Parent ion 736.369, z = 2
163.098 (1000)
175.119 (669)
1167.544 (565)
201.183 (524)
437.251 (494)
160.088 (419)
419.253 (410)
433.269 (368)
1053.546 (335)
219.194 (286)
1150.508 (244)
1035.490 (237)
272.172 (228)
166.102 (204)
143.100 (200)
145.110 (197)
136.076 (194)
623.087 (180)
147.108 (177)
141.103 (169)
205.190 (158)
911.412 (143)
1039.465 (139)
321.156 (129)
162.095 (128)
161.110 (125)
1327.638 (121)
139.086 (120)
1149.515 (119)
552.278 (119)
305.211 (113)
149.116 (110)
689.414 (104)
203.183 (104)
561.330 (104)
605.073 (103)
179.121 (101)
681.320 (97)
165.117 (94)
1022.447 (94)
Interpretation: (+304.21)-QQTEEDVYR
Confidence in the match: firm, 99%
Elemental formula: C55[13C]7H98N17[15N]O23; Theoretical neutral mass: 1470.7257 Da; Share of listed intensity explained: 31%; Bonds covered: 6 of 8; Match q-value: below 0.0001; Protein's organism: Acanthochromis polyacanthus; Measured neutral mass: 1470.723 Da; Residues whose order the peaks leave open: T3-E4, V7-Y8
Identified fragments: 136.076 imm. Y, 175.119 y1, 305.211 intact tag, 321.156 y2-NH3, 433.269 b1, 437.251 y3, 552.278 y4, 561.330 b2, 681.320 y5, 911.412 y7, 1022.447 y8-NH3, 1035.490 b6, 1039.465 y8

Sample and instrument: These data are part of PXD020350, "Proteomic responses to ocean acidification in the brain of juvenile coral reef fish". The sample material stems from Acanthochromis polyacanthus. Recorded for this sample: material: whole brain; time: juvenile, 5 weeks old; extract: protein, tryptic peptides, SCX fractionated; mixed channels: control and elevated CO2 (short-term, long-term, inter-generational) for sensitive and tolerant parental phenotypes. The proteins underwent trypsin digestion. Instrument of acquisition: Q Exactive HF.